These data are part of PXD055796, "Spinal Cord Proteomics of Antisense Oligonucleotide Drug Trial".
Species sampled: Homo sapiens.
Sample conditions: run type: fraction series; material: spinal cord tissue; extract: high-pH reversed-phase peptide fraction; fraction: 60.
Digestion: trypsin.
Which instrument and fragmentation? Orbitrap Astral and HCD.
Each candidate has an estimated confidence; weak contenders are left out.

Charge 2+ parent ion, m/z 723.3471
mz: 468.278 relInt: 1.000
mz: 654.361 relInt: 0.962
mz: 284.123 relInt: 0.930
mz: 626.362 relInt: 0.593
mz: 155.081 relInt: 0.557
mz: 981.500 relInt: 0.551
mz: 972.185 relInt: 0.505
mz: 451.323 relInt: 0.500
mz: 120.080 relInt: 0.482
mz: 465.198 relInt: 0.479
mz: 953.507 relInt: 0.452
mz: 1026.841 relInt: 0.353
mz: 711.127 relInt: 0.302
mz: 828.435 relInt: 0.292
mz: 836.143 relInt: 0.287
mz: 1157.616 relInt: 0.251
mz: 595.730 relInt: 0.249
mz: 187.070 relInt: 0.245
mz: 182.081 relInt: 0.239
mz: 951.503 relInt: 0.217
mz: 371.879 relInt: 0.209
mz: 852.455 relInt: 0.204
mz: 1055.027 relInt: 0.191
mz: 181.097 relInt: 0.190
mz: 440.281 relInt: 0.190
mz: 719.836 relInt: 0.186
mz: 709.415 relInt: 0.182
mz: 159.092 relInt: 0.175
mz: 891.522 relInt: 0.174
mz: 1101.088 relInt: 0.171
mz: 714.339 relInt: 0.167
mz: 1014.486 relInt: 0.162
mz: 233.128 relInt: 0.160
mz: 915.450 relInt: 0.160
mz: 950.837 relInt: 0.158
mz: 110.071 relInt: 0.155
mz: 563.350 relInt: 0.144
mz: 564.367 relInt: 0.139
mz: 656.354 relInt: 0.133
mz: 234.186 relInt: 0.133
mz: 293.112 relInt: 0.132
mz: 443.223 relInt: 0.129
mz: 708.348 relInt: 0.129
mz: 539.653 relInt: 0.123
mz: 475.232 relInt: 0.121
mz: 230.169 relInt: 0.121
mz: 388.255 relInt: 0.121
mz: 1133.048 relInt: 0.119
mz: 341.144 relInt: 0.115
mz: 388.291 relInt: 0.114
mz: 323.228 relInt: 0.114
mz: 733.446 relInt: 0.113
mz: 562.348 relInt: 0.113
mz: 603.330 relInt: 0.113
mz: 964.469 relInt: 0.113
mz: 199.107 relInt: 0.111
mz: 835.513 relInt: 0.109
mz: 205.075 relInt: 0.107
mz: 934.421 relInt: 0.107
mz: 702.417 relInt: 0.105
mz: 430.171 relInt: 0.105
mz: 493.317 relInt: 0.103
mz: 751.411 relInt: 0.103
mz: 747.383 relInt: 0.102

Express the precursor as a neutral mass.
1444.680 Da = 2 × (m/z − 1.00728).

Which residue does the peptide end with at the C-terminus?
Tyrosine (Y)

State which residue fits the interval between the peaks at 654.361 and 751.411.
Subtraction gives 97.050, which matches the residue mass of proline (P) (97.053).

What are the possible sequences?
(+304.21)-YWPTEPGEY (0.99)

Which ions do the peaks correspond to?
182.081 → y1
465.198 → y4
468.278 → b1
654.361 → b2
751.411 → b3
852.455 → b4
981.500 → b5
293.112 → y2-H2O
440.281 → a1
626.362 → a2
953.507 → a5
714.339 → p-H2O++
284.123 → int. EPG
159.092 → imm. W

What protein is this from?
Filamin-C (FLNC, Q14315), residues 630 to 638.